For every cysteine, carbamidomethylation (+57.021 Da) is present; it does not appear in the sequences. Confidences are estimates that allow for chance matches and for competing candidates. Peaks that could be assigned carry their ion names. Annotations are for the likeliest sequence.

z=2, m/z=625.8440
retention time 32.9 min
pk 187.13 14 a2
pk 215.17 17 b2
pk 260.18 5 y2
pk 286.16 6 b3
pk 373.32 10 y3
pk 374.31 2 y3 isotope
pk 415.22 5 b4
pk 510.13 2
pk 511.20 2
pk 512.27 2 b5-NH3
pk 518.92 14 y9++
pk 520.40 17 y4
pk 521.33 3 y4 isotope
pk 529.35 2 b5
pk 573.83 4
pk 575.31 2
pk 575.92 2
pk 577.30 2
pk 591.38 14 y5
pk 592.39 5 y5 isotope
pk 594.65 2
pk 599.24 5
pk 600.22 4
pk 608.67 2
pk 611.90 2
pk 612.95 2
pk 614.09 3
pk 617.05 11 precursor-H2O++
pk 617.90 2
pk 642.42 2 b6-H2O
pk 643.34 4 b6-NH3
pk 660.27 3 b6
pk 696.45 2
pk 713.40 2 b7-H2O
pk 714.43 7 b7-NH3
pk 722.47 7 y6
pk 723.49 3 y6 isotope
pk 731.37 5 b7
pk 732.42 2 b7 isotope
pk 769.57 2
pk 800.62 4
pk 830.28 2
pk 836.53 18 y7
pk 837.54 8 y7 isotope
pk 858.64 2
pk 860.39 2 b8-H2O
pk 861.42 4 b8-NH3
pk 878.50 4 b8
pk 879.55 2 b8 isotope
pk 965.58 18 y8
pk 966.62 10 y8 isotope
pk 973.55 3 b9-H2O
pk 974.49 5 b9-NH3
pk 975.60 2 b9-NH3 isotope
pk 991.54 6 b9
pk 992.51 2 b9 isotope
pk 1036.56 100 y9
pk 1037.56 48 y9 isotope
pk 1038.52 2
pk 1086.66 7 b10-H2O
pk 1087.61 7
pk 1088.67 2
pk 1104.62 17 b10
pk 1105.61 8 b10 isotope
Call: TLAENMAFLIK (confidence 99%)
Chemical formula: C57H95N13O16S
Matched intensity: 88%
Bond coverage: 9 of 10
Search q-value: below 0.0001
Measured neutral mass: 1249.673 Da
Order not fixed by the main ion series: T1-L2

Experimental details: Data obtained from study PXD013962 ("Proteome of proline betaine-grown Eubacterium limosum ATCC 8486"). The sample is from Eubacterium limosum. Conditions of this sample: strain: ATCC 8486; material: cells; medium: defined medium with 50 mM proline betaine; treatment: growth substrate proline betaine. Protein digestion was performed with trypsin. MS used: Orbitrap Fusion. Fragment m/z values are accurate only to about 0.5.